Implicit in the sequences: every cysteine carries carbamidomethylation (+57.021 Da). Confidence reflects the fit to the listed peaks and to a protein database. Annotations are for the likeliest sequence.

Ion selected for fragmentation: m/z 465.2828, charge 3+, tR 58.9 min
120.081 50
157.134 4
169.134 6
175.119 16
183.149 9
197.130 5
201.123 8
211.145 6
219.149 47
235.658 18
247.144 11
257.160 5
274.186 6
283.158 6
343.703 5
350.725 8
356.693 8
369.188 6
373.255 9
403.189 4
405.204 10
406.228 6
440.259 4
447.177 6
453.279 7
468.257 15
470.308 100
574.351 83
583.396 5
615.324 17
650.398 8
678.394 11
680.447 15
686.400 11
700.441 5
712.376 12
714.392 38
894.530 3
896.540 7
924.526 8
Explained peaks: 175.119 (y1) | 274.186 (y2) | 373.255 (y3) | 470.308 (y4) | 235.658 (y4^2) | 583.396 (y5) | 680.447 (y6) | 574.351 (y10^2) | 247.144 (b2) | 615.324 (b5) | 714.392 (b6) | 406.228 (b7^2) | 924.526 (b8) | 257.160 (y2-17) | 453.279 (y4-17) | 219.149 (a2) | 686.400 (a6) | 896.540 (a8) | 169.134 (internal VP-28) | 183.149 (internal PL-28) | 197.130 (internal VP) | 211.145 (internal PL) | 369.188 (internal PRD) | 468.257 (internal VPRD) | 678.394 (internal PRDVPL) | 120.081 (imm F)
Best match: FVPRDVPLPVVR - 0.99
Mods: none | Elemental formula: C66H108N18O15 | Calculated mass: 1392.8242 Da | Precursor mass error: +1.7 ppm | Explained intensity: 85% | Backbone bonds with an ion: 8 of 11 | Protein's organism: Homo sapiens | Order not fixed by the main ion series: F1-V2, P3-D5

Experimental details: Sample from Homo sapiens. Experimental condition: strain: U2OS; treatment: hydroxyurea; time: 2 h; extract: His10-SUMO-2 conjugate purification (denaturing). The proteins were cleaved with trypsin. The data were collected using HCD fragmentation.